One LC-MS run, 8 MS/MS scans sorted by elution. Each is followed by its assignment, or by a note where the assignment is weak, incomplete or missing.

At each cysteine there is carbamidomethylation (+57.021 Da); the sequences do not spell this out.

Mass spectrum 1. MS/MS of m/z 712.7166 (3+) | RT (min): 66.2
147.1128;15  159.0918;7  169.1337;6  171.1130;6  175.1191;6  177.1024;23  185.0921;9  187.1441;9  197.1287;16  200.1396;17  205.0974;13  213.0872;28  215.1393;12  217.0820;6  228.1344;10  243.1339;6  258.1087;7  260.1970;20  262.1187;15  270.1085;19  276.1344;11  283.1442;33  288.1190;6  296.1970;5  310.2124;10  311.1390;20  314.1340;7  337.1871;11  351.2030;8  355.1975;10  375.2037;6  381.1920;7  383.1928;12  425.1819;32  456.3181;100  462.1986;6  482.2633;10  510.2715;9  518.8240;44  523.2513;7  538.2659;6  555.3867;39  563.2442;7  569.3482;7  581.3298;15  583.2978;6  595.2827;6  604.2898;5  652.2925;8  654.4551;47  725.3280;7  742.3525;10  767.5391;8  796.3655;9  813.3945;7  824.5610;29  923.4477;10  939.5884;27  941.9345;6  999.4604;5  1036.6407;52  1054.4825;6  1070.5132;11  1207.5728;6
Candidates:
  YFNIGFAADTPN[+0.9840]GLVVPVIK | very high
PTMs: deamidation on N12
Bonds covered: 16 of 19
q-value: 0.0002
Peak identities: 147.1128 [y_1] | 169.1337 [int(VP-CO)] | 171.1130 [int(IG)] | 177.1024 [int(GF-CO)] | 185.0921 [int(PN[+0.9840]-CO)] | 197.1287 [int(VP)] | 200.1396 [int(NI-CO)] | 205.0974 [int(GF)] | 213.0872 [int(PN[+0.9840])] | 217.0820 [int(DT)] | 228.1344 [int(NI)] | 258.1087 [int(AAD)] | 260.1970 [y_2] | 262.1187 [int(FN)] | 270.1085 [int(PN[+0.9840]G)] | 276.1344 [int(GFA)] | 283.1442 [a_2] | 288.1190 [int(ADT)] | 296.1970 [int(VVP)] | 310.2124 [int(PVI)] | 311.1390 [b_2] | 314.1340 [int(DTP)] | 375.2037 [int(FNI)] | 383.1928 [int(PN[+0.9840]GL)] | 425.1819 [b_3] | 456.3181 [y_4] | 482.2633 [int(PN[+0.9840]GLV)] | 510.2715 [a_4] | 518.8240 [y_10^2] | 538.2659 [b_4] | 555.3867 [y_5] | 569.3482 [y_11^2] | 581.3298 [int(PN[+0.9840]GLVV)] | 595.2827 [b_5] | 654.4551 [y_6] | 725.3280 [b_6-NH3] | 742.3525 [b_6] | 767.5391 [y_7] | 796.3655 [b_7-NH3] | 813.3945 [b_7] | 824.5610 [y_8] | 939.5884 [y_9] | 999.4604 [b_9] | 1036.6407 [y_10]

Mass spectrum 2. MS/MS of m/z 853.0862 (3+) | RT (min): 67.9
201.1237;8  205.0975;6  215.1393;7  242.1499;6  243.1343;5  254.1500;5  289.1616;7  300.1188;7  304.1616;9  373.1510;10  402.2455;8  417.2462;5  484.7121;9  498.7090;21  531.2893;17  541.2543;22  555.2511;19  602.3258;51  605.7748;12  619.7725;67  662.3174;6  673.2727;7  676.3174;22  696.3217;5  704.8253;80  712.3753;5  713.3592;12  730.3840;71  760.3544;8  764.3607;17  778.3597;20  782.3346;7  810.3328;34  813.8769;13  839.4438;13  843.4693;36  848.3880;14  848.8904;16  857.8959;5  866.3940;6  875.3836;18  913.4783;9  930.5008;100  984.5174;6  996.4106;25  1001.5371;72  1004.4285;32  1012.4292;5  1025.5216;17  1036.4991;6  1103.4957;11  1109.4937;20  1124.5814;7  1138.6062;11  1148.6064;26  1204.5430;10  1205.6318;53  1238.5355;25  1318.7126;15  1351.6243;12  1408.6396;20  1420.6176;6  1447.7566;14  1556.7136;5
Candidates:
  DAWYHHWIELGFASLQANLER at M+1 | very high
PTMs: none
Bonds covered: 16 of 20
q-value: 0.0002
Peak identities: 201.1237 [int(SL)] | 205.0975 [int(GF)] | 215.1393 [int(IE-CO)] | 242.1499 [int(LQ)] | 243.1343 [int(IE)] | 304.1616 [y_2] | 373.1510 [b_3] | 417.2462 [y_3] | 498.7090 [b_7^2] | 531.2893 [y_4] | 555.2511 [b_8^2] | 602.3258 [y_5] | 619.7725 [b_9^2] | 673.2727 [b_5] | 676.3174 [b_10^2] | 704.8253 [b_11^2] | 712.3753 [y_6-H2O] | 713.3592 [y_6-NH3] | 730.3840 [y_6] | 778.3597 [b_12^2] | 782.3346 [a_6] | 810.3328 [b_6] | 813.8769 [b_13^2] | 843.4693 [y_7] | 848.3880 [b_14-H2O^2] | 848.8904 [b_14-H2O^2 isotope] | 913.4783 [y_8-NH3] | 930.5008 [y_8] | 984.5174 [y_9-NH3] | 996.4106 [b_7] | 1001.5371 [y_9] | 1109.4937 [b_8] | 1148.6064 [y_10] | 1205.6318 [y_11] | 1238.5355 [b_9] | 1318.7126 [y_12] | 1351.6243 [b_10] | 1408.6396 [b_11] | 1447.7566 [y_13]

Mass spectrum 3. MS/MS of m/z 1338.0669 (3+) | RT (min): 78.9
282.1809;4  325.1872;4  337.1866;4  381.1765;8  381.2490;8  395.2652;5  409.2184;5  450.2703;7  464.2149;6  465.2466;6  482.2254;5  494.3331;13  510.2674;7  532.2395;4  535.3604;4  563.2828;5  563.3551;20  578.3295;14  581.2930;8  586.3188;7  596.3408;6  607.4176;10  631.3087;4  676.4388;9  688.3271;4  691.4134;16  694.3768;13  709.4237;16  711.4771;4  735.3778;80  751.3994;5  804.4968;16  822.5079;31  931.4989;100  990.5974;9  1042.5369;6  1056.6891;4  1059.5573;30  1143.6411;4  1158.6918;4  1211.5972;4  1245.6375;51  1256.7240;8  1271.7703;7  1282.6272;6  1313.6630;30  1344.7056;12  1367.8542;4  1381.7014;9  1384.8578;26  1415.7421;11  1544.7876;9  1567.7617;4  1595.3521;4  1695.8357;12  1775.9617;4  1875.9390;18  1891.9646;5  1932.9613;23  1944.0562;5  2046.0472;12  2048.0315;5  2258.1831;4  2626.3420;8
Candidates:
  LSQPVALLPAPALLPPADTVLGPSFEAVWQPVPGATAYR at M+2 | very high
PTMs: none
Bonds covered: 19 of 38
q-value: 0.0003
Peak identities: 282.1809 [int(LPA)] | 325.1872 [int(QPV)] | 337.1866 [int(PAPA)] | 381.1765 [int(PPAD)] | 381.2490 [int(PVAL)] | 395.2652 [int(ALLP)] | 409.2184 [y_3] | 450.2703 [int(PAPAL)] | 482.2254 [int(PPADT)] | 494.3331 [int(PVALL)] | 510.2674 [y_4] | 532.2395 [int(PSFEA)] | 563.3551 [int(PAPALL)] | 578.3295 [b_6-H2O] | 581.2930 [int(PPADTV)] | 596.3408 [b_6] | 631.3087 [int(PSFEAV)] | 691.4134 [b_7-H2O] | 709.4237 [b_7] | 735.3778 [y_7] | 804.4968 [b_8-H2O] | 822.5079 [b_8] | 931.4989 [y_9] | 990.5974 [b_10] | 1042.5369 [y_10-NH3] | 1059.5573 [y_10] | 1158.6918 [b_12] | 1245.6375 [y_11] | 1271.7703 [b_13] | 1313.6630 [y_25^2] | 1344.7056 [y_12] | 1384.8578 [b_14] | 1415.7421 [y_13] | 1544.7876 [y_14] | 1875.9390 [y_17] | 1932.9613 [y_18] | 2046.0472 [y_19] | 2626.3420 [y_25]

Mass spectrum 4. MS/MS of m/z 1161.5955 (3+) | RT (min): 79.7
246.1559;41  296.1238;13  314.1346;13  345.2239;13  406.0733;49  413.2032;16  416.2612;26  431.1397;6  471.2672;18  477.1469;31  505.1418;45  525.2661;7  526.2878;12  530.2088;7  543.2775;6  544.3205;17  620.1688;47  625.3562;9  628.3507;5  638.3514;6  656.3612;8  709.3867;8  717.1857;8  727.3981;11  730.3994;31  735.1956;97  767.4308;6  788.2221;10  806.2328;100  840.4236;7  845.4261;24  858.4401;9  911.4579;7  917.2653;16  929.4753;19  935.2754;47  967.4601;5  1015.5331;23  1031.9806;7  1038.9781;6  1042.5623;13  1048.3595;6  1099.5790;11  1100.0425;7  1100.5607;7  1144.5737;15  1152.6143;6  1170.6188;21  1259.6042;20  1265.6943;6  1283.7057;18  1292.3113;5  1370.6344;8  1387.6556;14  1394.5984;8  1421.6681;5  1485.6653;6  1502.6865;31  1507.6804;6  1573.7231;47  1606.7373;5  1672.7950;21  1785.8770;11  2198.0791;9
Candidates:
  ELATGALAMALGALPSEVLVADQDEGLDWQAVRA at M+2 | very high
PTMs: none
Bonds covered: 23 of 33
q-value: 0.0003
Peak identities: 246.1559 [y_2] | 296.1238 [int(PSE-H2O)] | 314.1346 [int(PSE)] | 345.2239 [y_3] | 413.2032 [int(PSEV)] | 416.2612 [y_4] | 525.2661 [b_6-H2O] | 526.2878 [int(PSEVL)] | 543.2775 [b_6] | 544.3205 [y_5] | 625.3562 [int(PSEVLV)] | 638.3514 [b_7-H2O] | 656.3612 [b_7] | 709.3867 [b_8-H2O] | 727.3981 [b_8] | 730.3994 [y_6] | 840.4236 [b_9-H2O] | 845.4261 [y_7] | 858.4401 [b_9] | 911.4579 [b_10-H2O] | 929.4753 [b_10] | 1015.5331 [y_9] | 1042.5623 [b_11] | 1099.5790 [b_12] | 1144.5737 [y_10] | 1152.6143 [b_13-H2O] | 1170.6188 [b_13] | 1259.6042 [y_11] | 1265.6943 [b_14-H2O] | 1283.7057 [b_14] | 1370.6344 [y_12-NH3] | 1387.6556 [y_12] | 1485.6653 [y_13-NH3] | 1502.6865 [y_13] | 1573.7231 [y_14] | 1672.7950 [y_15] | 1785.8770 [y_16] | 2198.0791 [y_20]

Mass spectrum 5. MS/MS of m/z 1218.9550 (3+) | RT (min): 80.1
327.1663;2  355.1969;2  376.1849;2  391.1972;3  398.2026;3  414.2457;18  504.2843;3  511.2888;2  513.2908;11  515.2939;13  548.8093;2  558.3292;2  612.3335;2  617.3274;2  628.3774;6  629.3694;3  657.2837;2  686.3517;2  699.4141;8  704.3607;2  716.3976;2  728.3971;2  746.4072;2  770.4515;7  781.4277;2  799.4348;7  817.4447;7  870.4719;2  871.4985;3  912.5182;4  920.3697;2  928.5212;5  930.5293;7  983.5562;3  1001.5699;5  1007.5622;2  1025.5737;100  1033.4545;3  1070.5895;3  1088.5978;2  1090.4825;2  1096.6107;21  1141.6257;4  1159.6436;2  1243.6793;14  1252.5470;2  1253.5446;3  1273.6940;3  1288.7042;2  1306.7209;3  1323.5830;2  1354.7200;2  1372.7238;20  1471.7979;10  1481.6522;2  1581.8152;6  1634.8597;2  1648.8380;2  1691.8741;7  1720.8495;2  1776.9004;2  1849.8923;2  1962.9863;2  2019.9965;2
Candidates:
  AITSPFSLIASAFGGGGGEELGYVEFAPGTAALTPAAR at M+1 | very high
PTMs: none
Bonds covered: 23 of 37
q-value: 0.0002
Peak identities: 327.1663 [int(APGT)] | 355.1969 [b_4-H2O] | 376.1849 [int(VEF)] | 398.2026 [int(PGTAA)] | 414.2457 [y_4] | 504.2843 [y_11-H2O^2] | 511.2888 [int(PGTAAL)] | 513.2908 [y_11^2] | 515.2939 [y_5] | 548.8093 [y_12^2] | 558.3292 [int(PFSLI)] | 617.3274 [b_6] | 628.3774 [y_6] | 629.3694 [int(PFSLIA)] | 686.3517 [b_7-H2O] | 699.4141 [y_7] | 704.3607 [b_7] | 770.4515 [y_8] | 799.4348 [b_8-H2O] | 817.4447 [b_8] | 871.4985 [y_9] | 912.5182 [b_9-H2O] | 928.5212 [y_10] | 930.5293 [b_9] | 983.5562 [b_10-H2O] | 1001.5699 [b_10] | 1007.5622 [y_11-H2O] | 1025.5737 [y_11] | 1070.5895 [b_11-H2O] | 1088.5978 [b_11] | 1096.6107 [y_12] | 1141.6257 [b_12-H2O] | 1159.6436 [b_12] | 1243.6793 [y_13] | 1288.7042 [b_13-H2O] | 1354.7200 [y_14-H2O] | 1372.7238 [y_14] | 1471.7979 [y_15] | 1634.8597 [y_16] | 1691.8741 [y_17] | 1720.8495 [b_19] | 1849.8923 [b_20] | 1962.9863 [b_21] | 2019.9965 [b_22]

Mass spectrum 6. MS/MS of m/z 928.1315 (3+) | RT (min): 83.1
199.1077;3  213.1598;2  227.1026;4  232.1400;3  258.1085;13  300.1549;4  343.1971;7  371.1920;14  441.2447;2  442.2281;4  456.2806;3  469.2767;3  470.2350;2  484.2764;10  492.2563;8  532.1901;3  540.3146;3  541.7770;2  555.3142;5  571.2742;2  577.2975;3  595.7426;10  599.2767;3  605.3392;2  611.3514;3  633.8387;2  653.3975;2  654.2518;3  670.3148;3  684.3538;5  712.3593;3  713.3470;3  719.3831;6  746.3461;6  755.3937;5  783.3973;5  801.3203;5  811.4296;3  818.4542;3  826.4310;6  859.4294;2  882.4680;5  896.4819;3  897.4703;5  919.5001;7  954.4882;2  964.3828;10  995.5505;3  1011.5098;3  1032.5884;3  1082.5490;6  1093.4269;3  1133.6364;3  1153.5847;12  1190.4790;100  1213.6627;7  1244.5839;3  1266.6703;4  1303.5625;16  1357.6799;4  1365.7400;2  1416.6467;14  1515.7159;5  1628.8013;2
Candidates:
  ADALIAEAAAGGAALVLLPEYFCMMGR at M+1 | very high
PTMs: only the fixed ones
Bonds covered: 21 of 26
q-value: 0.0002
Peak identities: 199.1077 [int(PE-CO)] | 213.1598 [int(LV)] | 227.1026 [int(PE)] | 232.1400 [y_2] | 258.1085 [b_3] | 300.1549 [int(DAL)] | 343.1971 [a_4] | 371.1920 [b_4] | 456.2806 [a_5] | 484.2764 [b_5] | 555.3142 [b_6] | 595.7426 [y_9^2] | 654.2518 [y_5] | 684.3538 [b_7] | 755.3937 [b_8] | 801.3203 [y_6] | 826.4310 [b_9] | 897.4703 [b_10] | 954.4882 [b_11] | 964.3828 [y_7] | 1011.5098 [b_12] | 1082.5490 [b_13] | 1093.4269 [y_8] | 1153.5847 [b_14] | 1190.4790 [y_9] | 1266.6703 [b_15] | 1303.5625 [y_10] | 1365.7400 [b_16] | 1416.6467 [y_11] | 1515.7159 [y_12] | 1628.8013 [y_13]

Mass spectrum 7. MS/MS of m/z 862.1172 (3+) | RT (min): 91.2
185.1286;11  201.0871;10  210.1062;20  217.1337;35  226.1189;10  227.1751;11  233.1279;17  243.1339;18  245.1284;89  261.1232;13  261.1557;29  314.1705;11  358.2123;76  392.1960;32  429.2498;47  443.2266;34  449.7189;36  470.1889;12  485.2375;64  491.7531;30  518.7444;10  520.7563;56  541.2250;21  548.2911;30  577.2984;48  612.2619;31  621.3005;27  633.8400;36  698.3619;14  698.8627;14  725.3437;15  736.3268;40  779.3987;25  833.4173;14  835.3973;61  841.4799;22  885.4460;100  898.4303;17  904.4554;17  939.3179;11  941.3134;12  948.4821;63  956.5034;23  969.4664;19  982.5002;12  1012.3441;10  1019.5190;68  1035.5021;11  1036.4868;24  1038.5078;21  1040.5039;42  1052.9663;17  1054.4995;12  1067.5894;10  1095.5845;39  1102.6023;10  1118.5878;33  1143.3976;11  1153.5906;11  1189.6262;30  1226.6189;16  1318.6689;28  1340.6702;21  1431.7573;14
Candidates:
  [+26.0157]-FAIAPENEAALLEAVALVDTQMNK | low
Peak identities: 185.1286 [int(AI)] | 201.0871 [int(EA)] | 217.1337 [a_2] | 227.1751 [int(LL)] | 243.1339 [int(LE)] | 245.1284 [b_2] | 261.1557 [y_2] | 314.1705 [int(LEA)] | 358.2123 [b_3] | 392.1960 [y_3] | 429.2498 [b_4] | 470.1889 [int(PENE)] | 541.2250 [int(PENEA)] | 612.2619 [int(PENEAA)] | 621.3005 [y_5] | 736.3268 [y_6] | 835.3973 [y_7] | 898.4303 [b_8] | 948.4821 [y_8] | 956.5034 [y_18-H2O^2] | 969.4664 [b_9] | 1019.5190 [y_9] | 1040.5039 [b_10] | 1118.5878 [y_10] | 1153.5906 [b_11] | 1189.6262 [y_11] | 1318.6689 [y_12] | 1431.7573 [y_13]

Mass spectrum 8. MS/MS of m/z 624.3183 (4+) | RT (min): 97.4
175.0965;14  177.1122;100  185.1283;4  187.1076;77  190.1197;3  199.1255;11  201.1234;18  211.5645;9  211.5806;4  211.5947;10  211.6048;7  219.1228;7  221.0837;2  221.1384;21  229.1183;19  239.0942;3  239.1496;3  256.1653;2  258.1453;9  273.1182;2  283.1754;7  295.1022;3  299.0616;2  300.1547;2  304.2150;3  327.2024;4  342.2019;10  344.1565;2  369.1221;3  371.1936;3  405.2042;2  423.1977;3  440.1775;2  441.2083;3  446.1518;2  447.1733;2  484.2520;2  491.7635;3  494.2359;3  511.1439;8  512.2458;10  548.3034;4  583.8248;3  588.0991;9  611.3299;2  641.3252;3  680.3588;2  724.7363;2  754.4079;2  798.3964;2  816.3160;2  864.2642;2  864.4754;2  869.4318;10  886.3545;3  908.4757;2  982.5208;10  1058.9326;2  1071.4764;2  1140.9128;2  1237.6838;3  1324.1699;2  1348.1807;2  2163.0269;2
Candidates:
  DLLAQGAEAILAALADSGDPAGSQAPA at M+1 | high
PTMs: none
Bonds covered: 8 of 26
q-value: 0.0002
Peak identities: 187.1076 [y_2] | 201.1234 [a_2] | 229.1183 [b_2] | 256.1653 [int(LAA)] | 258.1453 [y_3] | 273.1182 [int(GSQ)] | 300.1547 [int(LAD)] | 327.2024 [int(AALA)] | 342.2019 [b_3] | 344.1565 [int(AGSQ)] | 371.1936 [int(ALAD)] | 441.2083 [int(PAGSQ)] | 512.2458 [y_6-H2O] | 798.3964 [b_8] | 869.4318 [b_9] | 982.5208 [b_10] | 1237.6838 [b_13]

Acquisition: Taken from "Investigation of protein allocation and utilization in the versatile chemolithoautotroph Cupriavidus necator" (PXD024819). Species of origin: Cupriavidus necator H16. The sample: strain: H16 (DSM 428); genome: GCA_000009285.2; material: whole cells; setting: chemostat steady state; medium: minimal medium, ammonium limitation (fructose carbon source); dilution rate: 0.20 per hour. For digestion, trypsin was used. How were the spectra acquired? On Q Exactive HF, using HCD.